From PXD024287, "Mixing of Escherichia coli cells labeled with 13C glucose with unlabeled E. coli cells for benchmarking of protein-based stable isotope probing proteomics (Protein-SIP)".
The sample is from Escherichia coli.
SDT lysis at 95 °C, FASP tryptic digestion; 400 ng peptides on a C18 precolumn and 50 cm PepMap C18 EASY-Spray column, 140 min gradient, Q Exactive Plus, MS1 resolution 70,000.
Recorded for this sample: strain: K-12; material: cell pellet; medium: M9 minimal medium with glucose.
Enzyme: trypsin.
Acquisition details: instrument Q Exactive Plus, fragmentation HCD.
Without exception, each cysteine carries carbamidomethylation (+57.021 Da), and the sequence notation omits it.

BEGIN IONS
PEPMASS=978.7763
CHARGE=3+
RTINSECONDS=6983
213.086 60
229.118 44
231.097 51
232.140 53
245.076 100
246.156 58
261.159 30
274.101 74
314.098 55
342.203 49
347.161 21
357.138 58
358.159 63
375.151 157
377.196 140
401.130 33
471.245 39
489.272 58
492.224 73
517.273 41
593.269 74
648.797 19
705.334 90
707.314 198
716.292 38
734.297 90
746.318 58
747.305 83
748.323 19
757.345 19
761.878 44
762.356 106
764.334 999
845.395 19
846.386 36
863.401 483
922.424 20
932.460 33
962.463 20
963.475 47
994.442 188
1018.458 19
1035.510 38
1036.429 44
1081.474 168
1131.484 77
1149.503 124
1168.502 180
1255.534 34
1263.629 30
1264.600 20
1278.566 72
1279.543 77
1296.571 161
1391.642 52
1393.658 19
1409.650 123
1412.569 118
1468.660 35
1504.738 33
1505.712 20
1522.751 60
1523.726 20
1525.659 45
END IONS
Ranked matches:
- SGETPDFSNTLFLLDESSMVGNTDMAR: very high
Molecular formula: C123H192N32O47S2
Calculated mass: 2933.3059 Da
Mass error: +0.4 ppm
From protein: Multifunctional conjugation protein TraI (traI, P14565)
Neutral mass: 2933.307 Da
Assignments:
* 213.086 = int PD
* 229.118 = int LD
* 231.097 = int ET
* 245.076 = int DE
* 246.156 = y2
* 261.159 = int LF
* 274.101 = b3
* 342.203 = int LLD
* 357.138 = b4-H2O
* 358.159 = int LDE
* 375.151 = b4
* 377.196 = y3
* 471.245 = int LLDE
* 489.272 = int FLLD
* 492.224 = y4
* 593.269 = y5
* 707.314 = y6
* 716.292 = b7-H2O
* 734.297 = b7
* 746.318 = y7-H2O
* 747.305 = y7-NH3
* 764.334 = y7
* 845.395 = y8-H2O
* 863.401 = y8
* 994.442 = y9
* 1036.429 = b10
* 1081.474 = y10
* 1131.484 = b11-H2O
* 1149.503 = b11
* 1168.502 = y11
* 1278.566 = b12-H2O
* 1279.543 = b12-NH3
* 1296.571 = b12
* 1391.642 = b13-H2O
* 1409.650 = b13
* 1412.569 = y13
* 1504.738 = b14-H2O
* 1505.712 = b14-NH3
* 1522.751 = b14
* 1525.659 = y14